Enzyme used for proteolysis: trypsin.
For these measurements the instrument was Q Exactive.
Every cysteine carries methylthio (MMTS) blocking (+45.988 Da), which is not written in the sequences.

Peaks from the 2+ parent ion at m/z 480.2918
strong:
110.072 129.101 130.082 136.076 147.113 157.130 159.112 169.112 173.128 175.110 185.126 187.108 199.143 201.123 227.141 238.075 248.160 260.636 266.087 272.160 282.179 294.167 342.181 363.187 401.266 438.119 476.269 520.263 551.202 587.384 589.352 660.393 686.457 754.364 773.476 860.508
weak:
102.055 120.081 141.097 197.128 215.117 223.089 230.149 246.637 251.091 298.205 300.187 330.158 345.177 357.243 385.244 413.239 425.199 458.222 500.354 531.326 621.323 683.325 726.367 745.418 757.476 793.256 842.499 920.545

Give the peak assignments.
y6 660.39
y2 248.16
b2 187.11
y8 860.51
a2 159.11
y1-H2O 129.10
y4 476.27
y3 363.19
y7 773.48
y5 589.35
y1 147.11
int. SL-CO 173.13
int. LA 185.13
int. SLA 272.16
b3-H2O 282.18
int. SL 201.12
int. SLAI 385.24
y2-H2O 230.15
y3-H2O 345.18
int. AIID 413.24
y8-H2O 842.50

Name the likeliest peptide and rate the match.
VSLAIIDTK, 99%
Likely also present: RHPEYAVSVLLR (3+, m/z 480.61): b2 294.17, y4 500.35, b4 520.26, y5 587.38, b5 683.33, y6 686.46, b6 754.36